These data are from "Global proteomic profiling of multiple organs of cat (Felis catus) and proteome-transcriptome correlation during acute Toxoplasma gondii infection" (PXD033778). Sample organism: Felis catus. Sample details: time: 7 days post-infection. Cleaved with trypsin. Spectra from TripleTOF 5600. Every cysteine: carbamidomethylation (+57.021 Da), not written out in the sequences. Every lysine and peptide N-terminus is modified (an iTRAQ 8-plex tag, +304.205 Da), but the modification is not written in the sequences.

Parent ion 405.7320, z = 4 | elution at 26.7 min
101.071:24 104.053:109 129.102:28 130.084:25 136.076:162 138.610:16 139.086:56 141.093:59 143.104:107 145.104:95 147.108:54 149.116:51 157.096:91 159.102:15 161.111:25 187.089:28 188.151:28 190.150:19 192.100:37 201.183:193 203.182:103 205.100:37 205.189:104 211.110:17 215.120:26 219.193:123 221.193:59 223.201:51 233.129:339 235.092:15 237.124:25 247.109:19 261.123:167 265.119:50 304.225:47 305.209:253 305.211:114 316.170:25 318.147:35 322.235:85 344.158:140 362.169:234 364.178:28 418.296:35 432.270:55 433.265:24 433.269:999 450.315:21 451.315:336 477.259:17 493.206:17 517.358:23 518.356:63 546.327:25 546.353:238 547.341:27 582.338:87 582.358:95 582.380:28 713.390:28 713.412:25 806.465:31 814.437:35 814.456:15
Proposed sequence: QIPYTMMK
Match confidence: almost certain
Modified residues: only the fixed ones; Cleavages seen: 6 of 7; Source protein: Solute carrier family 25 member 3 (SLC25A3, A0ABI7Z7D7); Protein's organism: Felis catus; Residues the ladder does not order: P3-Y4
Fragment annotation: b1 (433.269), y1 (451.315), b2 (546.353), int. PYT (362.169), imm(Y) (136.076), int. PYT-18 (344.158), cleaved tag (305.211), imm(M) (104.053), y2 (582.358), a2 (518.356), b4 (806.465), y3 (713.390), imm(Q) (101.071), int. PYTM (493.206), y4 (814.456)